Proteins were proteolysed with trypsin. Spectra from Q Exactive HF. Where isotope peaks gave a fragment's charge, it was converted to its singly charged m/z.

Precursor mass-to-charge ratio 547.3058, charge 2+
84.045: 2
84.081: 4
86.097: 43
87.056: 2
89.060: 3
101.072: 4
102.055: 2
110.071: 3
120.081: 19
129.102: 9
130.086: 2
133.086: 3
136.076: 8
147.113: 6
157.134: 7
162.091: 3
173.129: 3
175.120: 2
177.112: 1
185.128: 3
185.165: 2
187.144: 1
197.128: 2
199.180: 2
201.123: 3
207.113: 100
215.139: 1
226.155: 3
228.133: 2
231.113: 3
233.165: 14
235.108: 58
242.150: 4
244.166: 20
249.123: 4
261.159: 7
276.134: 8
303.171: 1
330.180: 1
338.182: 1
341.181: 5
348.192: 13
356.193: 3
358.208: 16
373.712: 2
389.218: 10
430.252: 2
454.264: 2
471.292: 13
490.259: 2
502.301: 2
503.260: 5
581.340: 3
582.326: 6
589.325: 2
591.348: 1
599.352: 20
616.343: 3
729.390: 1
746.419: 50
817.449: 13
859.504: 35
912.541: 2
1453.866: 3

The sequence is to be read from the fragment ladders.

The uncharged mass of the precursor at m/z 547.3058 (2+) is 1092.597 Da.

From the C-terminus, the y series, with water plus one proton (19.018) as its origin:
y1 147.113: +128.095 = K
y2 244.166: +97.053 = P
y3 358.208: +114.042 = N
y4 471.292: +113.084 = L/I
y5 599.352: +128.060 = Q
y6 746.419: +147.067 = F
y7 859.504: +113.085 = L/I
Intact peptide (MH+) less the final y ion: 234.10 = a gap consistent with A + Y, or F + S, or H + P

b-ion ladder, read starting at the N-terminus, from a single proton (1.007):
b2 235.108: +234.101 = a gap consistent with A + Y, or F + S, or H + P
b3 348.192: +113.084 = L/I

Partial sequence: {234.101}LFQLNPK. L = Leu or Ile.

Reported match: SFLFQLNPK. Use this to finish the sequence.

SF weighs 234.100, for the gap of 234.101.
Its calculated mass is 1092.597 Da, and the precursor gives 1092.597.

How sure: 0.99
Assigned peaks: 84.045 = imm. Q-NH3, 84.081 = imm. K-NH3, 86.097 = imm. L/I, 87.056 = imm. N, 101.072 = imm. Q, 120.081 = imm. F, 129.102 = y1-H2O, 130.086 = y1-NH3, 147.113 = y1, 207.113 = a2, 226.155 = y2-H2O, 228.133 = LN internal, 233.165 = FL-CO internal, 235.108 = b2, 242.150 = QL internal, 244.166 = y2, 261.159 = FL internal, 276.134 = FQ internal, 330.180 = b3-H2O, 341.181 = y3-NH3, 348.192 = b3, 356.193 = QLN internal, 358.208 = y3, 373.712 = y6++, 389.218 = LFQ internal, 430.252 = y7++, 454.264 = y4-NH3, 471.292 = y4, 502.301 = LFQL internal, 503.260 = FQLN internal, 582.326 = y5-NH3, 599.352 = y5, 729.390 = y6-NH3, 746.419 = y6, 859.504 = y7